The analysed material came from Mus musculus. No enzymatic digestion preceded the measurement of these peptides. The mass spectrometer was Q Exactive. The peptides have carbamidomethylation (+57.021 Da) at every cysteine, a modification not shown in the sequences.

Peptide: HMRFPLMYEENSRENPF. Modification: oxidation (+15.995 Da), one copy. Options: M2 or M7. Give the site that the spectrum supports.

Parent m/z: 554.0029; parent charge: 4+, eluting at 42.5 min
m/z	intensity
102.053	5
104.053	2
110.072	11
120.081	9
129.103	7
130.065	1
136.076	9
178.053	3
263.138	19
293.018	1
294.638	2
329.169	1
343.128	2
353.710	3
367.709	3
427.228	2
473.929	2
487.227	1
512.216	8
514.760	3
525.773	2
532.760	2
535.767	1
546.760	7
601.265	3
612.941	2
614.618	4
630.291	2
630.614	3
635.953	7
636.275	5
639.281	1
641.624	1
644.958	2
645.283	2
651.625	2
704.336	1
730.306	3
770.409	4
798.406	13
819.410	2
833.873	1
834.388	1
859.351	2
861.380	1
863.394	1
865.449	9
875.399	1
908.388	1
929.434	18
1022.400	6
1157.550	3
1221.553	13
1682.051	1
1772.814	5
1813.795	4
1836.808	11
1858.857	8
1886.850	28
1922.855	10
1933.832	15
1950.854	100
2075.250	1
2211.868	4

b4(2+) at 294.638 and b6 at 798.406: consistent with M2, not with M7. The modification is located at M2, i.e. HM(ox)RFPLMYEENSRENPF.

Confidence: 98%
Fragment annotation:
102.053 immonium E
104.053 immonium M
110.072 immonium H
120.081 immonium F
136.076 immonium Y
263.138 y2
294.638 b4(2+)
487.227 internal-ENSR
546.760 b8(2+)
612.941 b14(3+)
770.409 a6
798.406 b6
863.394 y7
865.449 b7-64
1157.550 b9-64
1221.553 b9
1772.814 b14-64
1836.808 b14
1886.850 b15-64
1922.855 a15
1933.832 b15-17
1950.854 b15